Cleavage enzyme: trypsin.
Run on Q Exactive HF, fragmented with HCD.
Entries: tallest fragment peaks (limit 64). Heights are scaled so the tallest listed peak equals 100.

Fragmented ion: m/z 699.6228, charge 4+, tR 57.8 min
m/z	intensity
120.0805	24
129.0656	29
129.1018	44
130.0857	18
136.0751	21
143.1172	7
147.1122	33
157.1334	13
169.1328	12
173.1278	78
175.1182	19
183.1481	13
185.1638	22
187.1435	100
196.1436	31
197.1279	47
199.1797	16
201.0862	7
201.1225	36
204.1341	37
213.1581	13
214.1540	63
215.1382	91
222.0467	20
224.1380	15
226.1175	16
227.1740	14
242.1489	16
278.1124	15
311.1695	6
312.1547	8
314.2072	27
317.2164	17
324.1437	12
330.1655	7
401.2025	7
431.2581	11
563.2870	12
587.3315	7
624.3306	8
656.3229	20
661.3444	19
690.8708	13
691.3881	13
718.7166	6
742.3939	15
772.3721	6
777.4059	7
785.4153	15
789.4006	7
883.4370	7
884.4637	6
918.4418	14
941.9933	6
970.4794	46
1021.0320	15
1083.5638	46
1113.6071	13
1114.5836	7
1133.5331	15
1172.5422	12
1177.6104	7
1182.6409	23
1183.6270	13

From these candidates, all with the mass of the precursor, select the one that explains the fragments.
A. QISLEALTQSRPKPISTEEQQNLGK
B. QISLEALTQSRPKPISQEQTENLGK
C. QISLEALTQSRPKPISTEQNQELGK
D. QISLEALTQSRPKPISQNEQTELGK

The answer is QISLEALTQSRPKPISQEQTENLGK, option B.

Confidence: confident
Peak annotations:
214.15	a2+
129.10	y1-H2O+
204.13	y2+
147.11	y1+
314.21	internal-ISL
661.34	y6+
130.09	y1-NH3+
317.22	y3+
242.15	b2+
1021.03	y18++
1133.53	y10+
224.14	b2-H2O+
742.39	y20+++
785.42	y21+++
918.44	y8+
431.26	y4+
624.33	b6-H2O+
312.15	b3-NH3+
789.40	y7+
1177.61	y21++
330.17	internal-SLE
401.20	internal-SLEA
718.72	y19+++
772.37	y7-NH3+
311.17	b3-H2O+